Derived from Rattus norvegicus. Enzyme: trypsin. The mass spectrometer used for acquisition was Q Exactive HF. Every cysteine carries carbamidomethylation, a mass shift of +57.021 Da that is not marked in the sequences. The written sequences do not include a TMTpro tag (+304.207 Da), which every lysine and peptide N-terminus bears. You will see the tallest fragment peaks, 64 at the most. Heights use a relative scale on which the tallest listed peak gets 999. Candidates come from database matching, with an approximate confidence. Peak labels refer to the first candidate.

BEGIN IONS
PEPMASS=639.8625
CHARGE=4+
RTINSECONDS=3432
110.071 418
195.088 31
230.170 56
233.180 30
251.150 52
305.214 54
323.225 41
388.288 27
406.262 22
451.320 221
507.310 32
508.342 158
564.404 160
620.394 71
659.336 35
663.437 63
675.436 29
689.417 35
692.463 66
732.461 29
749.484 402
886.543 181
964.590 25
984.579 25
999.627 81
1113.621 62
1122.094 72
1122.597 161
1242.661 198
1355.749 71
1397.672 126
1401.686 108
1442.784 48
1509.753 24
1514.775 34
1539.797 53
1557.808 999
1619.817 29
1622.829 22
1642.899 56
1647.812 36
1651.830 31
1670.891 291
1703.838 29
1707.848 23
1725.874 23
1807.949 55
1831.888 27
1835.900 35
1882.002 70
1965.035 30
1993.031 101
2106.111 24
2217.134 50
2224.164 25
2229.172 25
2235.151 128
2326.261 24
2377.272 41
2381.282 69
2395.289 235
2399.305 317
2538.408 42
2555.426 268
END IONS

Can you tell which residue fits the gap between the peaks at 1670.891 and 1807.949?
The residue mass of histidine (H) is 137.059, which matches the gap of 137.058.

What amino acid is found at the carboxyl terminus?
K, lysine.

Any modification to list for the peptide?
No, none.

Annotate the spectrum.
imm. H 110.071
internal-HG 195.088
internal-LH 251.150
tag ion 305.214
y1 451.320
y2 564.404
y3-NH3 675.436
y3 692.463
y4-NH3 732.461
y4 749.484
y5 886.543
b3 984.579
y6 999.627
b4 1113.621
b5 1242.661
b6 1355.749
b7 1442.784
b8-H2O 1539.797
b8 1557.808
a9 1642.899
b9 1670.891
b10 1807.949
a12 1965.035
b12 1993.031
b13 2106.111

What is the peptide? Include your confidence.
SKCEELSDLHGQLK
Assignment confidence: almost certain

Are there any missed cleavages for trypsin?
1 (after K2).

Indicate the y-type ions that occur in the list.
y1, y2, y3, y4, y5 and y6.